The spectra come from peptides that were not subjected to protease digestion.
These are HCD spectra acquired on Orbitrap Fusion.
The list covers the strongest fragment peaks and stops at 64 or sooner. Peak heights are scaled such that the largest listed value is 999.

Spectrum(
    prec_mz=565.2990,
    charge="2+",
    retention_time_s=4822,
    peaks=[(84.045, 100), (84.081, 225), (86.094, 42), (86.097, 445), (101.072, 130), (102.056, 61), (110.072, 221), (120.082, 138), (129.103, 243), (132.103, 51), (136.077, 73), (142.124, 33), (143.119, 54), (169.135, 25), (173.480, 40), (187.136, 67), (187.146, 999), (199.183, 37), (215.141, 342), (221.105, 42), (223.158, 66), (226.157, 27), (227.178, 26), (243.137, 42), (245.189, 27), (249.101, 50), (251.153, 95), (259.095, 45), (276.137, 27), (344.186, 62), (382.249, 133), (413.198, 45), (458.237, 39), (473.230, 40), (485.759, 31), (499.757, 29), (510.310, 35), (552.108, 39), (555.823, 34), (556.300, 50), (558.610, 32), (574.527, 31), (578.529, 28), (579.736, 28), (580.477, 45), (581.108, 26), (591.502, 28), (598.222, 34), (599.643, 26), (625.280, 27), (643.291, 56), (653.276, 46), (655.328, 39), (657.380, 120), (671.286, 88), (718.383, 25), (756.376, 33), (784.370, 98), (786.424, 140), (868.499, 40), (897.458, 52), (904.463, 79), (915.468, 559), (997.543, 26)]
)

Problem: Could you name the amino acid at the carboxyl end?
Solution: L/I (leucine or isoleucine).

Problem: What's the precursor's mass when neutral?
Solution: By the relation M = (m/z − 1.00728) × 2, M is 1128.583 Da.

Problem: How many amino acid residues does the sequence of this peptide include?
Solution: Peptide length = 9 residues.

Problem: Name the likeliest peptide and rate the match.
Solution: TLEEFQHLL
Match confidence: very high, 99%
Competing matches: n/a

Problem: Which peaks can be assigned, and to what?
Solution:
132.103 → y1
245.189 → y2
382.249 → y3
510.310 → y4
657.380 → y5
786.424 → y6
915.468 → y7
458.237 → y7 2+
215.141 → b2
344.186 → b3
473.230 → b4
499.757 → b8 2+
227.178 → y2-H2O
897.458 → y7-H2O
187.146 → a2
556.300 → parent-H2O 2+
223.158 → HL-CO internal
243.137 → LE internal
251.153 → HL internal
259.095 → EE internal
276.137 → FQ internal
413.198 → FQH internal
84.045 → immonium E-H2O
86.097 → immonium L/I
101.072 → immonium Q
102.056 → immonium E
110.072 → immonium H
120.082 → immonium F

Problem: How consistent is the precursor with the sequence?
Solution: Since the calculated m/z is 565.2980, the error works out to +1.7 ppm.

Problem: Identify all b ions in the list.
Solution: b2, b3, b4 and b8.

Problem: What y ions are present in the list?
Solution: y1, y2, y3, y4, y5, y6 and y7.

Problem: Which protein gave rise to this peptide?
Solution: Xaa-Pro aminopeptidase 3 (XPNPEP3, Q9NQH7), residues 184 to 192.